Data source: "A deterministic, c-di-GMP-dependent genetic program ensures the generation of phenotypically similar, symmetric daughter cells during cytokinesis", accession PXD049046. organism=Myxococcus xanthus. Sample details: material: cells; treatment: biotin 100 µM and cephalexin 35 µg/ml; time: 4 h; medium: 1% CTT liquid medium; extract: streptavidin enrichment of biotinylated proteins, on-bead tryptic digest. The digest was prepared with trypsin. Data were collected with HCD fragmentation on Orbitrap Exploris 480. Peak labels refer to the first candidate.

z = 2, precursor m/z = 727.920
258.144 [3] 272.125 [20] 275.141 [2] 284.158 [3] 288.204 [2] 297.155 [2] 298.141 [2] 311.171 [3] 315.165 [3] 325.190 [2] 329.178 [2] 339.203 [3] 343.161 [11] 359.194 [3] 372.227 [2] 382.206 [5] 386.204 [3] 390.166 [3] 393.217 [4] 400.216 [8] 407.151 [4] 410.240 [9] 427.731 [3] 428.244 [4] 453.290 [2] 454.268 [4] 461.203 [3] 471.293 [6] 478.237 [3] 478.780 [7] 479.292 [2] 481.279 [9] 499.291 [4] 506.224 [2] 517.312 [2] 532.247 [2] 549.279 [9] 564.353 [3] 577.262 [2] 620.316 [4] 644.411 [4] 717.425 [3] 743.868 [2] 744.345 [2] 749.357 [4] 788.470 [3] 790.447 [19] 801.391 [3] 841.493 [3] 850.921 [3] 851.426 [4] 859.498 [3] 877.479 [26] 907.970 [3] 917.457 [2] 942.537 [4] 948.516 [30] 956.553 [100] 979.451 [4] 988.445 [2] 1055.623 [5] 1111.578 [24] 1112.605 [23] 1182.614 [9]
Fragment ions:
288.20 y2 +LR
517.31 y5 +GAT
717.43 y7 +SL
788.47 y8 +A
859.50 y9 +A
956.55 y10 +P
478.78 y10(2+)
1055.62 y11 +V
400.22 b5
499.29 b6 +V
372.23 y3-NH3
841.49 y9-H2O
325.19 b4-H2O
382.21 b5-H2O
481.28 b6-H2O
471.29 a6
258.14 int SLG
339.20 int VPAA
Proposed sequence: AASLGVPAASLGATLR 0.90
Modifications: none
Calculated mass: 1453.8253 Da
Bonds covered: 7 of 15
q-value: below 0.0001
Protein match: Efflux RND transporter permease subunit (HNV28_21515, A0A7Y4IKN1)
Likely co-fragmented peptide: GDVAYASPEYLLR, charge 2, m/z 727.37; its peaks: b3 272.13, b4 343.16, b5 506.22, y4 564.35, b6 577.26, y6 790.45, y7 877.48, y8 948.52, y9 1111.58, y10 1182.61